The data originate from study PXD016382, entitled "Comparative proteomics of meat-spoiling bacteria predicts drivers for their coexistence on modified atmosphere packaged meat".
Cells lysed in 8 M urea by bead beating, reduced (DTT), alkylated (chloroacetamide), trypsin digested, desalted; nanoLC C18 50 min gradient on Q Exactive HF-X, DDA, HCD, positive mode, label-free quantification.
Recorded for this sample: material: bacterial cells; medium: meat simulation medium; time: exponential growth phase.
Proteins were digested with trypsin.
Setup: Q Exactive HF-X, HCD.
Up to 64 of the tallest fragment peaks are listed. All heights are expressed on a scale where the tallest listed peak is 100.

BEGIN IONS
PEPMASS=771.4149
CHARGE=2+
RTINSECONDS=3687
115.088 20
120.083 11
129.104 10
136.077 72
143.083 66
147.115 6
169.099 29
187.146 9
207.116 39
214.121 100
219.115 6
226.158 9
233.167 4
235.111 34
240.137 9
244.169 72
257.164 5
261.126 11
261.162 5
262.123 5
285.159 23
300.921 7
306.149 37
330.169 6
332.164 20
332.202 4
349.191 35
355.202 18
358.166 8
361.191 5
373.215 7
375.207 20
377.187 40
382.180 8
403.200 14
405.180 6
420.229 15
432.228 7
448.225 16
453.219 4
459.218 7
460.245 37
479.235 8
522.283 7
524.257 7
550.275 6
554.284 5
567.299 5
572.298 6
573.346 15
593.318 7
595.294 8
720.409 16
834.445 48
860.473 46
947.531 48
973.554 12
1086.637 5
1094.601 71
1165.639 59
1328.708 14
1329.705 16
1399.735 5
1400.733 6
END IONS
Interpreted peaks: 147.115 -> y(1)+ +K | 244.169 -> y(2)+ +P | 373.215 -> y(3)+ +E | 460.245 -> y(4)+ +S | 834.445 -> y(7)+ +NFI | 947.531 -> y(8)+ +L | 1094.601 -> y(9)+ +F | 1165.639 -> y(10)+ +A | 1328.708 -> y(11)+ +Y | 1399.735 -> y(12)+ +A | 143.083 -> b(2)+ +AA | 214.121 -> b(3)+ +A | 377.187 -> b(4)+ +Y | 448.225 -> b(5)+ +A | 595.294 -> b(6)+ +F | 129.104 -> y(1)-H2O+ | 226.158 -> y(2)-H2O+ | 355.202 -> y(3)-H2O+ | 115.088 -> a(2)+ | 349.191 -> a(4)+ | 420.229 -> a(5)+ | 567.299 -> a(6)+ | 207.116 -> internal-AY-CO | 219.115 -> internal-AF | 233.167 -> internal-FL-CO | 235.111 -> internal-AY | 261.162 -> internal-FL | 262.123 -> internal-NF | 306.149 -> internal-AAY | 330.169 -> internal-ISE | 332.202 -> internal-AFL | 375.207 -> internal-FLN | 382.180 -> internal-YAF | 453.219 -> internal-AYAF | 120.083 -> imm(F) | 136.077 -> imm(Y) | 1329.705 -> y(11)+ iso1 | 1400.733 -> y(12)+ iso1
Peptide candidates:
  AAAYAFLNFISEPK | 99%
PTMs: none
Theoretical neutral mass: 1540.7926 Da
Mass error: +14.7 ppm
Intensity explained: 77%
Bond coverage: 10 of 13
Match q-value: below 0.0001
Measured neutral mass: 1540.815 Da
Residues the ladder does not order: N8-I10